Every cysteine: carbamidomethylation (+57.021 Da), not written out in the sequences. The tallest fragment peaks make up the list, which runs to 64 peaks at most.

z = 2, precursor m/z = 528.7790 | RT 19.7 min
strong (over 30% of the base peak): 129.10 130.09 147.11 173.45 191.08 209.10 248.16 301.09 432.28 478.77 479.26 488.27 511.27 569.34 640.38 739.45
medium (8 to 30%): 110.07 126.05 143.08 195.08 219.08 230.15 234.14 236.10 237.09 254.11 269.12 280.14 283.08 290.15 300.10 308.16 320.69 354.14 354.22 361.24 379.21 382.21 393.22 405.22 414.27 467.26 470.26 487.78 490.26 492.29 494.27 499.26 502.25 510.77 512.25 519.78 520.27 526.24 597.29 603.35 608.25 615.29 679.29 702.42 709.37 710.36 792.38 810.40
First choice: (+42.01)-QM(+15.99)VAHALTK
Probability: 65%
Not ruled out: other (prob. 35%)
Observed mass: 1055.543 Da
Interpreted peaks: H immonium 110.07, y(1)-H2O 129.10, y(1)-NH3 130.09, a(1) 143.08, y(1) 147.11, y(2)-H2O 230.15, y(2) 248.16, b(2)-CH4SO 254.11, int(AHA) 280.14, b(2)-H2O 300.10, b(2)-NH3 301.09, y(6) 2+ 320.69, y(3) 361.24, int(VAHA) 379.21, int(AHAL) 393.22, y(4)-H2O 414.27, y(4) 432.28, p-H2O 2+ 519.78, p-NH3 2+ 520.27, y(5) 569.34, b(5)-NH3 608.25, y(6) 640.38, b(6)-NH3 679.29, y(7) 739.45, b(7)-NH3 792.38

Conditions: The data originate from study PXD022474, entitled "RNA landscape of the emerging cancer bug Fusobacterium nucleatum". Organism(s): Fusobacterium nucleatum subsp. nucleatum ATCC 23726. Sample details: strain: ATCC 23726. Cleavage enzyme: trypsin. Instrument = Orbitrap Fusion; fragmentation = HCD.